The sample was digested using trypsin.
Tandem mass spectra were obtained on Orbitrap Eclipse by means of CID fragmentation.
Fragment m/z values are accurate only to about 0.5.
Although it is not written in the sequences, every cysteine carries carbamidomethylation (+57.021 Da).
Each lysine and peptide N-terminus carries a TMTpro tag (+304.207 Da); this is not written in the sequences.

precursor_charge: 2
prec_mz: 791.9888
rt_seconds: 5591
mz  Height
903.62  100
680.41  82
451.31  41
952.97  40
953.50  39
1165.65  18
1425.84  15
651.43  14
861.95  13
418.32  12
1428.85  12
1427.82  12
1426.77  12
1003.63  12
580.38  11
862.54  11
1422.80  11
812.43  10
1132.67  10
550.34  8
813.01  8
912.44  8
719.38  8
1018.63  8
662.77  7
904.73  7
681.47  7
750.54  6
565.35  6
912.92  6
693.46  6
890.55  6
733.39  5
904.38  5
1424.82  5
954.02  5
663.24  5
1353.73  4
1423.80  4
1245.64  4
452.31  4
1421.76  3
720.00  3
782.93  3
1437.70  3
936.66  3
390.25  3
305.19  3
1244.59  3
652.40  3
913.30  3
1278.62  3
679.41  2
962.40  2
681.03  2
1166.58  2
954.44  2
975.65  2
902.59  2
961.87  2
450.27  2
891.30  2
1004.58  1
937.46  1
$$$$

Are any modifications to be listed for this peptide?
None.

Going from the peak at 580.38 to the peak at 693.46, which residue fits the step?
Measured gap 113.08 versus residue mass 113.08: a match to leucine or isoleucine (L/I).

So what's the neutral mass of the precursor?
(m/z − 1.00728) × 2 = 1581.963 Da.

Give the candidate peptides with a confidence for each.
LFDPLIEK (0.99)

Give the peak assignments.
390.25 a1, 418.32 b1, 451.31 y1, 565.35 b2, 580.38 y2, 680.41 b3, 693.46 y3, 782.93 precursor-18^2+, 862.54 a5, 890.55 b5, 903.62 y5, 1003.63 b6, 1004.58 b6 13C, 1018.63 y6, 1132.67 b7, 1165.65 y7, 1166.58 y7 13C

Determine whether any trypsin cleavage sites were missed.
No.

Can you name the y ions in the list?
y1, y2, y3, y5, y6 and y7.

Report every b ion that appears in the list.
b1, b2, b3, b5, b6 and b7.